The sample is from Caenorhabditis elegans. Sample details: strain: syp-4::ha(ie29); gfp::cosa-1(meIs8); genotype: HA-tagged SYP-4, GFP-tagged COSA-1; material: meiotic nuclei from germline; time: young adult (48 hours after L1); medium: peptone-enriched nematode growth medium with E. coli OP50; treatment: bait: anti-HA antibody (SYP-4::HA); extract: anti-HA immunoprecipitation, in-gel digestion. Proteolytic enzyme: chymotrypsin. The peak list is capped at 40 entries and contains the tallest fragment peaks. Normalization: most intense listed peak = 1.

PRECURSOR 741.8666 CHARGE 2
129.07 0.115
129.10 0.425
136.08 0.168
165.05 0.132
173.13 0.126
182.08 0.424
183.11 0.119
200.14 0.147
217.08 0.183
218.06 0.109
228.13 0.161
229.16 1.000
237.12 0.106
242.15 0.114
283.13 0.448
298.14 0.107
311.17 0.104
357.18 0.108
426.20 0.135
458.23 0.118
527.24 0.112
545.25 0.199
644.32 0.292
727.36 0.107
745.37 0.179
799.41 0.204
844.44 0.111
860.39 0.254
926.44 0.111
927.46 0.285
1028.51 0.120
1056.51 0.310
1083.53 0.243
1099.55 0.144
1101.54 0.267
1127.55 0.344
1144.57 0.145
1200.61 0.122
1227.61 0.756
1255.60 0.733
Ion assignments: y1 +Y at 182.08, y2 +T at 283.13, y8 at 926.44, b2 +GA at 129.07, b3 +I at 242.15, b4 +D at 357.18, b5 +T at 458.23, b11 at 1101.54, b12 +V at 1200.61, b11-18 at 1083.53, Y immonium at 136.08
Best match: GAIDTVNCAKQVTY [99%]
Modifications: none; Formula: C63H103N17O22S; Theoretical neutral mass: 1481.7184 Da; Matched intensity: 24%; Organism: Caenorhabditis elegans; Measured neutral mass: 1481.719 Da; Order not fixed by the main ion series: G1-A2, N7-Q11